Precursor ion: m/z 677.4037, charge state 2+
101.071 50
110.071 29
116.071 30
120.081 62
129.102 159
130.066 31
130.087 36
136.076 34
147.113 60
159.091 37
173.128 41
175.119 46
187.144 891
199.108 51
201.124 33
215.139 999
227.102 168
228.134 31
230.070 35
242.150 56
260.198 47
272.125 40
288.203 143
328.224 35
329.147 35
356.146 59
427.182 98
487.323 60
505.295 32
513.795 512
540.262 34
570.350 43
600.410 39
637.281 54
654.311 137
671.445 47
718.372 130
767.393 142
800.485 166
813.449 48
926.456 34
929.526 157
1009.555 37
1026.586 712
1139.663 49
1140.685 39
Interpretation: TLLPEEALNILK
Estimated probability: 99%
Mods: none | Calculated mass: 1352.7915 Da | Error: +1.0 ppm | Intensity explained: 79% | Backbone bonds with an ion: 9 of 11 | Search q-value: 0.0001 | Order not shown by the fragments: T1-L2, N9-I10
Fragment assignments:
215.139  b2
187.144  a2
1026.586  y9
513.795  y9^2
227.102  int(PE)
800.485  y7
129.102  y1-18
929.526  y8
654.311  int(PEEALN)
427.182  int(PEEA)
147.113  y1
487.323  y4
356.146  int(PEE)
199.108  int(PE-28)
1139.663  y10
260.198  y2
671.445  y6
600.410  y5
1009.555  y9-17
130.087  y1-17
328.224  b3
540.262  int(PEEAL)
228.134  int(LN)

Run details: Digestion protease: trypsin. The mass spectrometer used for acquisition was Q Exactive.